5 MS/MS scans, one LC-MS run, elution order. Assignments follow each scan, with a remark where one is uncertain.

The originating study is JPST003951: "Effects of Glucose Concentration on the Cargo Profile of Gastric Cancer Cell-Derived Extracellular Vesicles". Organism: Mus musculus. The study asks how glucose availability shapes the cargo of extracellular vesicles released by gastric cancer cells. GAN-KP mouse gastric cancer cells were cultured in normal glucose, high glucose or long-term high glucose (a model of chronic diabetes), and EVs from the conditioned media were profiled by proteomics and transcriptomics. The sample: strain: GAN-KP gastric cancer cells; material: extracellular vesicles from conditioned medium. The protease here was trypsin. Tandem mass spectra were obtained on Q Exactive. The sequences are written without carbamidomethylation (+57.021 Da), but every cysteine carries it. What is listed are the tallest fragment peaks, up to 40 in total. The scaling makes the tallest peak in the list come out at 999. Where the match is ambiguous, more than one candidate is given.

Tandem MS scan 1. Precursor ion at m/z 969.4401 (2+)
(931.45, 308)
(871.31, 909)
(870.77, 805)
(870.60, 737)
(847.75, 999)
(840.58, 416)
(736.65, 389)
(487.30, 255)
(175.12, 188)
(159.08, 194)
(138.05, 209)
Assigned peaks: 175.12 = y1, 487.30 = y4, 931.45 = y8, 159.08 = b2
Possible identities:
1) SASSDTSEELNSQDSPKR: low, 60%

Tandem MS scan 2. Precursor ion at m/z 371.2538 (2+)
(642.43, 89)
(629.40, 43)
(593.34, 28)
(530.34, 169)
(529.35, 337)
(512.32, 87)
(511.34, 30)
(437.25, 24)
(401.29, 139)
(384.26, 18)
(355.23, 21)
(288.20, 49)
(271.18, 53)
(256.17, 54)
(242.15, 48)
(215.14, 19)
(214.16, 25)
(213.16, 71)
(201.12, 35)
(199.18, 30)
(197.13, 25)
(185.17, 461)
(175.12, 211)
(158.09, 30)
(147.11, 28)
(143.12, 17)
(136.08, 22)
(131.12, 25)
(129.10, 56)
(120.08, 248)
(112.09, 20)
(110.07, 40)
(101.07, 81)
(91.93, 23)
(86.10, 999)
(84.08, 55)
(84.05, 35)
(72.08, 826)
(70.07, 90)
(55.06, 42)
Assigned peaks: 175.12 = y1, 288.20 = y2, 401.29 = y3, 529.35 = y5, 642.43 = y6, 213.16 = b2, 158.09 = y1-NH3, 271.18 = y2-NH3, 384.26 = y3-NH3, 512.32 = y5-NH3, 185.17 = a2, 242.15 = int. LAG, 355.23 = int. LAGL, 72.08 = V immonium, 86.10 = L/I immonium, 112.09 = R-NH3 immonium
Possible identities:
1) VLAGLIR: medium, 80%

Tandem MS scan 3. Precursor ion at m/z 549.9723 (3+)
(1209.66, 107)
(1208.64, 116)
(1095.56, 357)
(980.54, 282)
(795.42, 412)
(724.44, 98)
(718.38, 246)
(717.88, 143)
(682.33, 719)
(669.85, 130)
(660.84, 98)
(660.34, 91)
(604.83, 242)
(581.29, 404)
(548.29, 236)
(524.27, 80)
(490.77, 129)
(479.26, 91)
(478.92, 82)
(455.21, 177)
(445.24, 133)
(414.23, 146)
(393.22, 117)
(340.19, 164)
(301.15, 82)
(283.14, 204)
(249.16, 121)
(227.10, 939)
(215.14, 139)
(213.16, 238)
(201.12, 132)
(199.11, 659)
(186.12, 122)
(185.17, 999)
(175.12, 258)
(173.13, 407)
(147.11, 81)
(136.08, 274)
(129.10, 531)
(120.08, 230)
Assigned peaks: no assignments
Possible identities: no peptide assigned

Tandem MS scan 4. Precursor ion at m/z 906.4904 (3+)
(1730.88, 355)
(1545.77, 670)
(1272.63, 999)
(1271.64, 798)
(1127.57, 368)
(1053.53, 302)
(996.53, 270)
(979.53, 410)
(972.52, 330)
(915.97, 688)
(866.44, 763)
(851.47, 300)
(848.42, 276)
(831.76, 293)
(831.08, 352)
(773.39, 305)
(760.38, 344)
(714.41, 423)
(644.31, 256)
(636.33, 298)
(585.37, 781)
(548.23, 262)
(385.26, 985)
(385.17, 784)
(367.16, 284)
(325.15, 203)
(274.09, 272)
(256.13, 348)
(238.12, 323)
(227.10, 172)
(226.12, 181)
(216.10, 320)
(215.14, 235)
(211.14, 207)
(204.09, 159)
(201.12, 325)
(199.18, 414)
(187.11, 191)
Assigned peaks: no assignments
Possible identities: not identified

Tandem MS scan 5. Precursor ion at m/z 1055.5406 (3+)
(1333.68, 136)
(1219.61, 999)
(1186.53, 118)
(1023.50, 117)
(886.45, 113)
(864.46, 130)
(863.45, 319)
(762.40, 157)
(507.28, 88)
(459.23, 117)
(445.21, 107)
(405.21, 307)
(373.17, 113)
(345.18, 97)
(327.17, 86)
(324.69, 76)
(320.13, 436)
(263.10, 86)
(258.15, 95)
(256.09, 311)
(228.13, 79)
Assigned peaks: no assignments
Possible identities: no confident match